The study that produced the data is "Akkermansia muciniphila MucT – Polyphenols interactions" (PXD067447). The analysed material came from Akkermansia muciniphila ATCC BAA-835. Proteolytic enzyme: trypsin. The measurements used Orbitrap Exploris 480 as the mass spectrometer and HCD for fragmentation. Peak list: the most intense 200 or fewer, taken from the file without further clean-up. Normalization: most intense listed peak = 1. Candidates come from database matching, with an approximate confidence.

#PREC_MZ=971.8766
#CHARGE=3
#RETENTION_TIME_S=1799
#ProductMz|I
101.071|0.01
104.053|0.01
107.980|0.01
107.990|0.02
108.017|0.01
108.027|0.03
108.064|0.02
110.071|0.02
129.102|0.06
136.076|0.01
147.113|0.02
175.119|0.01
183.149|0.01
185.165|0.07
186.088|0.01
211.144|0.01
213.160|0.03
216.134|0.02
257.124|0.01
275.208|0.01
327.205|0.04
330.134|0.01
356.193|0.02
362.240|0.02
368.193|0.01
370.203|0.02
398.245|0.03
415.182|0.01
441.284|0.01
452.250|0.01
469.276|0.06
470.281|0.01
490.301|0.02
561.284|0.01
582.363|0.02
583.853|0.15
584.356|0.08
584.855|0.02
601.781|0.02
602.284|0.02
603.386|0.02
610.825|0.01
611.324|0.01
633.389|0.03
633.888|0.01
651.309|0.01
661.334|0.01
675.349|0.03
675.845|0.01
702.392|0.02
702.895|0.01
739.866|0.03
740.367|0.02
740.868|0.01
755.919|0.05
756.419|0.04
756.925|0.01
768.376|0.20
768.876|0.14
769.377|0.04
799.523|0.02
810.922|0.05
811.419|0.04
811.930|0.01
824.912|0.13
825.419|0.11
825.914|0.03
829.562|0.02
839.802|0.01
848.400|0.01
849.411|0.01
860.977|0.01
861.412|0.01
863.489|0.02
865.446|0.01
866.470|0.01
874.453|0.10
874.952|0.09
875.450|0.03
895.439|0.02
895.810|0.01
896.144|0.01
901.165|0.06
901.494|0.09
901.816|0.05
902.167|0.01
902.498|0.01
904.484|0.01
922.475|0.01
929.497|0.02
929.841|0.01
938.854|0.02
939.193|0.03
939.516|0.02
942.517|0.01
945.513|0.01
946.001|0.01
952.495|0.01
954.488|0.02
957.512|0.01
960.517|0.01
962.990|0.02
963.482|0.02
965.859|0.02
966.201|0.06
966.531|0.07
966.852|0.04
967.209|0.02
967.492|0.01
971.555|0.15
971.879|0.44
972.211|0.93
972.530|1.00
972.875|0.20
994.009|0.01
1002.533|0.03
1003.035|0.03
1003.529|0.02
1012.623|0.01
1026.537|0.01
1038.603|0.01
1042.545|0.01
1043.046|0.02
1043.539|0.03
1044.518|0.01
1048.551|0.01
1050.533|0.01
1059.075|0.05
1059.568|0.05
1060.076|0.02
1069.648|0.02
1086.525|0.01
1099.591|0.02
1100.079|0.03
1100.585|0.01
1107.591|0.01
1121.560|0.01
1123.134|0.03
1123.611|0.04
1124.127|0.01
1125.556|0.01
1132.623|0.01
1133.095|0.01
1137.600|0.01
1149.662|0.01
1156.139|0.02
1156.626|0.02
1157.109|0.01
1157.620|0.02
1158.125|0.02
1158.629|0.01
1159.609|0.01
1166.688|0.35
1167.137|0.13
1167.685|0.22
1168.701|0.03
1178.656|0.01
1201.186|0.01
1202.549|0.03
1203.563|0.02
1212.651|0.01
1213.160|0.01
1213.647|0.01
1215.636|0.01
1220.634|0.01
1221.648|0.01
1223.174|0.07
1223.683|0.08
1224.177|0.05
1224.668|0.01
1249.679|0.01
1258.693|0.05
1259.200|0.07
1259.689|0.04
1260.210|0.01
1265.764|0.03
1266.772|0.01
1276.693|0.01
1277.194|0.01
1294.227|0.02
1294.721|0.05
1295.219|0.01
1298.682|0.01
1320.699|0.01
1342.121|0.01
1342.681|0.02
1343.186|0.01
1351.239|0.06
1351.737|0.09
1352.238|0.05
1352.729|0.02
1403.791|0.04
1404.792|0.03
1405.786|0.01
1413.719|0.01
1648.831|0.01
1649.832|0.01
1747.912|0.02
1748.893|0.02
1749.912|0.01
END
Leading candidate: VINAAISKLNSAGRDPGAAYDLLIQSKK (confident, 99%)
Modified residues: none; Calculated monoisotopic mass: 2912.6084 Da; Mass error: -0.1 ppm; Backbone bonds with an ion: 19 of 27; Protein match: Uncharacterized protein (Amuc_1910, B2UNK8); Location: 50-77; Stretches of unproven order: S11-A12, G13-D15, P16-D21
Interpreted peaks: 101.07: immonium Q, 129.10: y1-H2O, 136.08: immonium Y, 147.11: y1, 185.17: a2, 213.16: b2, 257.12: internal-NAA, 275.21: y2, 327.21: b3, 362.24: y3, 398.25: b4, 441.28: a5, 452.25: b5-NH3, 469.28: b5, 470.28: b5 M+1, 490.30: y4, 582.36: b6, 603.39: y5, 702.39: y13(2+), 702.90: y13(2+) M+1, 755.92: b15(2+), 756.42: b15(2+) M+1, 756.93: b15(2+) M+2, 829.56: y7, 866.47: y16(2+), 901.17: y26(3+), 901.49: y26(3+) M+1, 938.85: y27(3+), 939.19: y27(3+) M+1, 945.51: y18(2+), 965.86: parent-H2O(3+), 966.20: parent-NH3(3+), 966.53: parent-NH3(3+) M+1, 971.88: parent(3+), 972.21: parent(3+) M+1, 994.01: y19-NH3(2+), 1002.53: y19(2+), 1003.04: y19(2+) M+1, 1003.53: y19(2+) M+2, 1043.05: b21(2+), 1043.54: b21(2+) M+1, 1059.08: y20(2+), 1059.57: y20(2+) M+1, 1060.08: y20(2+) M+2, 1099.59: b22(2+), 1123.13: y21(2+), 1156.14: b23(2+), 1212.65: b24(2+), 1213.16: b24(2+) M+1, 1223.17: y23(2+), 1223.68: y23(2+) M+1, 1224.18: y23(2+) M+2, 1224.67: y23(2+) M+3, 1249.68: y24-H2O(2+), 1258.69: y24(2+), 1259.20: y24(2+) M+1, 1276.69: b25(2+), 1277.19: b25(2+) M+1, 1294.23: y25(2+), 1294.72: y25(2+) M+1, 1295.22: y25(2+) M+2, 1351.24: y26(2+), 1351.74: y26(2+) M+1, 1352.24: y26(2+) M+2, 1352.73: y26(2+) M+3, 1403.79: y13, 1404.79: y13 M+1, 1405.79: y13 M+2